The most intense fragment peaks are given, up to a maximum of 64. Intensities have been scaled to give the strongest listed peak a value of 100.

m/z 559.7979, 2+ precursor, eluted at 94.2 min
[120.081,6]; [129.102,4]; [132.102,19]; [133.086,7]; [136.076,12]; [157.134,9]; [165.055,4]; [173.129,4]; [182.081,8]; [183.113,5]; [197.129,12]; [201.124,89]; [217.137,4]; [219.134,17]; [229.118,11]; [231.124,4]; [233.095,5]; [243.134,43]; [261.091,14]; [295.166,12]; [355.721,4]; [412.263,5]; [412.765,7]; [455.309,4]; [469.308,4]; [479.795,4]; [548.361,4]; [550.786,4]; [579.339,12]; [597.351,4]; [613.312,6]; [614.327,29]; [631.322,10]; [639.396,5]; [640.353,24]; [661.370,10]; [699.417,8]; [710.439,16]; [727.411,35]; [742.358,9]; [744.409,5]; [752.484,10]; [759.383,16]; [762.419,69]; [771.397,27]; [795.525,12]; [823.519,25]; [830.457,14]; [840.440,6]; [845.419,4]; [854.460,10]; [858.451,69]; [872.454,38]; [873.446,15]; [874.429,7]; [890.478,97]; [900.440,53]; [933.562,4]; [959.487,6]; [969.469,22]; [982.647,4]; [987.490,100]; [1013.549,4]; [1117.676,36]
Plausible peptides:
#1 DLQTRIMEL (prob. 99%)
Modifications: none
Calculated monoisotopic mass: 1117.5801 Da
Error: +1.0 ppm
Matched intensity: 56%
Source protein: Golgi membrane protein 1 (GOLM1, Q8NBJ4)
Order taken from the database: D1-L2
Peak labels: 132.102: y1 | 661.370: y5 | 762.419: y6 | 890.478: y7 | 229.118: b2 | 614.327: b5 | 727.411: b6 | 858.451: b7 | 987.490: b8 | 243.134: y2-H2O | 744.409: y6-H2O | 873.446: y7-NH3 | 840.440: b7-H2O | 201.124: a2 | 699.417: a6 | 830.457: a7 | 233.095: internal ME-CO | 261.091: internal ME

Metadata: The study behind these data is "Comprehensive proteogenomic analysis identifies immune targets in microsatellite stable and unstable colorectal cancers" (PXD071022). The sample derives from Homo sapiens. Conditions of this sample: material: primary tumor tissue (colon); clinical group: colorectal adenocarcinoma; extract: HLA class I peptides (W6/32 immunoprecipitation). Which protease was used? None; the peptides were measured undigested. Measurements were performed with Orbitrap Ascend as the instrument.